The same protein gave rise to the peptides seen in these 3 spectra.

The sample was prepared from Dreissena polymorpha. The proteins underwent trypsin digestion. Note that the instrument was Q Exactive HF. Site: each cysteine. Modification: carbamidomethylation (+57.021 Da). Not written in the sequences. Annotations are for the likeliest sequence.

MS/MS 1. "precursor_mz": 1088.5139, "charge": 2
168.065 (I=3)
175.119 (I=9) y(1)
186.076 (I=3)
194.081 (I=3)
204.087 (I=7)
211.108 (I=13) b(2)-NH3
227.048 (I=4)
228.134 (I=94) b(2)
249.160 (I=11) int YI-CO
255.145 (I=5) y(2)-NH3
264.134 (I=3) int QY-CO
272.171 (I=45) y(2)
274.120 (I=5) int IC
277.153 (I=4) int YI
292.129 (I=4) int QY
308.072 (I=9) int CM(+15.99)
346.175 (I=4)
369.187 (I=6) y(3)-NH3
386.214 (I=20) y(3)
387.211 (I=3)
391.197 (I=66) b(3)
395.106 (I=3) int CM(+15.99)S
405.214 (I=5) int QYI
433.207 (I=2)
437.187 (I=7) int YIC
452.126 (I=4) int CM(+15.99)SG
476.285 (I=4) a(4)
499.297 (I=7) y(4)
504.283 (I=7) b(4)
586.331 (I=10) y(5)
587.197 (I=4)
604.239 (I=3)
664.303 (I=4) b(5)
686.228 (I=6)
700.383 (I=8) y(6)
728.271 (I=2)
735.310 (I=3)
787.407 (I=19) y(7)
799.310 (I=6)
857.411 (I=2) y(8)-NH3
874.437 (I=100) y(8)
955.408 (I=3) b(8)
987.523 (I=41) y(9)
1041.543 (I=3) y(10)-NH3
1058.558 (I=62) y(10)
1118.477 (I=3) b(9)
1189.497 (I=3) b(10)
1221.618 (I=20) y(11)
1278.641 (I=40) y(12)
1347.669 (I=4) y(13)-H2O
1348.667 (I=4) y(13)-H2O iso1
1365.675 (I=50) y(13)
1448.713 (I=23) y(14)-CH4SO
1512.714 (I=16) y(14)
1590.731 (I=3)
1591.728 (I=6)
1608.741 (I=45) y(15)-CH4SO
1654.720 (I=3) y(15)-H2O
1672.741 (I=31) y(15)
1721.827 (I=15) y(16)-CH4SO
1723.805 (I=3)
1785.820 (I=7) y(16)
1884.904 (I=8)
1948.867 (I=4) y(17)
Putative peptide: VQYICM(+15.99)SGYAISSNSLNPR (0.99)

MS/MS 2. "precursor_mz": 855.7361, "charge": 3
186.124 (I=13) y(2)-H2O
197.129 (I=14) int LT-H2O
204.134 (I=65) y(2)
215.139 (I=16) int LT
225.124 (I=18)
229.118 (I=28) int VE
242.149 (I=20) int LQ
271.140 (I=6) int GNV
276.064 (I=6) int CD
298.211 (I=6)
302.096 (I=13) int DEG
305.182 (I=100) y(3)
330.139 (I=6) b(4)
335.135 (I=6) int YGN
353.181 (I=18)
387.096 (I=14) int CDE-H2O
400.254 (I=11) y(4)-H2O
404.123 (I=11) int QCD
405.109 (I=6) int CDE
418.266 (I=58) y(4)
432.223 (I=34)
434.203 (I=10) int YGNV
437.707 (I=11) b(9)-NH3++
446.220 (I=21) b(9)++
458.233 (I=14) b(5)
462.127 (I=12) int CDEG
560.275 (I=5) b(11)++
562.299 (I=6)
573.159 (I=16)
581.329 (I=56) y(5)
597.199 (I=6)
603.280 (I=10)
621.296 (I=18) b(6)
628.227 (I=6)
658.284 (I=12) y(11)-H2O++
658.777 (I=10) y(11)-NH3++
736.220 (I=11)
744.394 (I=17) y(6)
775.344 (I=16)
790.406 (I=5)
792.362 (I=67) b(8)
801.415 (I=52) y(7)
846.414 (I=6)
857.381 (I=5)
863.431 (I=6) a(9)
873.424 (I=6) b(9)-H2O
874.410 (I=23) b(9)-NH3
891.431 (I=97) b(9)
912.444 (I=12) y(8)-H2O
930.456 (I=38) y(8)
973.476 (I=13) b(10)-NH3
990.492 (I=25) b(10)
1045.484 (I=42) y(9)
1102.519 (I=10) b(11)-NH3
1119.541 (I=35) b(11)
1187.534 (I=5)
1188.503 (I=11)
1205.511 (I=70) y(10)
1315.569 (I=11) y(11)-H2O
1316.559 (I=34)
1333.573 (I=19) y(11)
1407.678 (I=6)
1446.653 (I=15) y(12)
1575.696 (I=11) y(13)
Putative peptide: ASGNKYGNVVELQCDEGYYLTGK (0.99)

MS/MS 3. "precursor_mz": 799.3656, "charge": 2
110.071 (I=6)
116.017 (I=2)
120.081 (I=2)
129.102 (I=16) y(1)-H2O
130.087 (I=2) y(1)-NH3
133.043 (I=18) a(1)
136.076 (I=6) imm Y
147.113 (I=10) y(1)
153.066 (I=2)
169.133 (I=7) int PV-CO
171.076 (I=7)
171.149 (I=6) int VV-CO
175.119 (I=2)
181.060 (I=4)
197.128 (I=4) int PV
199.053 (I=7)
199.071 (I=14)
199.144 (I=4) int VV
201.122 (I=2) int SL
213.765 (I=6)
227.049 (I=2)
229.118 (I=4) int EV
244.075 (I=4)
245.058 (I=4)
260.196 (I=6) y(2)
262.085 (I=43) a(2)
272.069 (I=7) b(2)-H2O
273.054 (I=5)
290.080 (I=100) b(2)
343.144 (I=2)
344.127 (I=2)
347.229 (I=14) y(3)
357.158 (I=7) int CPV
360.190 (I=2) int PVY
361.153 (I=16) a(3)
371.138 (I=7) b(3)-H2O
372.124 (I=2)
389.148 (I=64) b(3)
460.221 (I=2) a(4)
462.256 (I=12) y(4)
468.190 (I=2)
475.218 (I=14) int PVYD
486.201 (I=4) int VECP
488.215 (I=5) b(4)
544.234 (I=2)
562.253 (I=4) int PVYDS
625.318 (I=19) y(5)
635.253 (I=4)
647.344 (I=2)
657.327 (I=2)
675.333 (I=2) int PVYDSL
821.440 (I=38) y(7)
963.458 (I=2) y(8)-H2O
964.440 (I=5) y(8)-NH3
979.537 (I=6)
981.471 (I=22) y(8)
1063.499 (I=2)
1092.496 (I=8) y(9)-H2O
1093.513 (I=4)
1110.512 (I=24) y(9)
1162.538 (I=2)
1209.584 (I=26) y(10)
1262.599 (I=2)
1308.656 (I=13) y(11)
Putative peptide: CEVVECPVYDSLK (0.99)

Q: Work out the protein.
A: Sushi, von Willebrand factor type A, EGF and pentraxin domain-containing protein 1 (DPMN_082738, A0A9D3Y9T2).